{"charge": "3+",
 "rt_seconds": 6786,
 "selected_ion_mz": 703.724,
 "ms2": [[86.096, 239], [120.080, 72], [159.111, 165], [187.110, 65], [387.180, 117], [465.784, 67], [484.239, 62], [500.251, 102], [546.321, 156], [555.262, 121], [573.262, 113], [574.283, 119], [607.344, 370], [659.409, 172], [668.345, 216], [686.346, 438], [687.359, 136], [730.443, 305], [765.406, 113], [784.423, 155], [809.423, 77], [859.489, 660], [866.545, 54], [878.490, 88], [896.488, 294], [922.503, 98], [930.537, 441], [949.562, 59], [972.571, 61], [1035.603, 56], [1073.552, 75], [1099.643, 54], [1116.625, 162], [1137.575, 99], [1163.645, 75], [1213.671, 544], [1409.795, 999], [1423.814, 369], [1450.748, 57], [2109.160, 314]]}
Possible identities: {"SVAEWIPLPGSIEAIAQLSK": 0.50, "SVAEWIPIPGSIEAIAQLSK": 0.50}
The sequence fits with Ile and with Leu.
Explained peaks (first sequence):
y8	859.489
y12	1213.671
b6	686.346
y12^2	607.344
y14	1423.814
precursor	2109.160
y7	730.443
b8	896.488
imm L/I	86.096
b6-H2O	668.345
y6	659.409
a2	159.111
y11	1116.625
y5	546.321
b5-H2O	555.262
b5	573.262
b7-H2O	765.406
internal AEWI	500.251
b11	1137.575
b8-H2O	878.490
b2	187.110
internal PGSIE	484.239
y9	972.571
b14	1450.748

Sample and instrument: Taxonomy: Pseudomonas fluorescens. Experimental condition: material: cells; medium: BHI broth; time: 24 h growth; extract: whole-cell lysate, tryptic digest. The sample was digested using trypsin. The instrument used was TripleTOF 6600.